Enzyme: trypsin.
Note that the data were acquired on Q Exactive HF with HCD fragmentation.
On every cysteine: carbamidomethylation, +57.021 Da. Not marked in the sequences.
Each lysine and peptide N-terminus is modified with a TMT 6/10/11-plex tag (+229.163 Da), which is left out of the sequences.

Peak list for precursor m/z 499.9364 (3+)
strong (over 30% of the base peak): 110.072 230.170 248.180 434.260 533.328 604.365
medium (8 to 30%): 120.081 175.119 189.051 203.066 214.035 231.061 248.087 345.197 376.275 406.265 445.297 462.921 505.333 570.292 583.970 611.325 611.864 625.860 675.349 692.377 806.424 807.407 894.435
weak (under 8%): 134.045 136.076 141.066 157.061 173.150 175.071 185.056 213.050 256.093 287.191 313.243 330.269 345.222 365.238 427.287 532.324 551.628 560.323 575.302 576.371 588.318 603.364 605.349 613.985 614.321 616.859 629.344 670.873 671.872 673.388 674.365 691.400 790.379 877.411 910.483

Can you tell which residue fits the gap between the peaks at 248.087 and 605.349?
Gap of 357.262 observed, consistent with residue mass 357.258 for lysine (K) with a TMT 6/10/11-plex tag.

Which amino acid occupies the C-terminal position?
Aspartate, i.e. D.

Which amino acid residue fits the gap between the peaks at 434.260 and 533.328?
The residue mass of valine (V) is 99.068, which matches the gap of 99.068.

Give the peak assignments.
134.05 y1 +D | 248.09 y2 +N | 605.35 y3 +K | 692.38 y4 +S | 807.41 y5 +D | 894.44 y6 +S | 287.19 b1 +G | 434.26 b2 +F | 533.33 b3 +V | 604.37 b4 +A | 691.40 b5 +S | 806.42 b6 +D | 625.86 b8++ +SK | 231.06 y2-NH3 | 588.32 y3-NH3 | 674.37 y4-H2O | 675.35 y4-NH3 | 790.38 y5-NH3 | 877.41 y6-NH3 | 673.39 b5-H2O | 616.86 b8-H2O++ | 406.27 a2 | 505.33 a3 | 576.37 a4 | 175.07 internal-SD-CO | 185.06 internal-SD-H2O | 203.07 internal-SD | 427.29 internal-SK-H2O | 445.30 internal-SK | 560.32 internal-DSK | 120.08 immonium F | 230.17 whole tag

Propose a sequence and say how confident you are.
GFVASDSKND
Estimated probability: 0.99
Other candidates: none found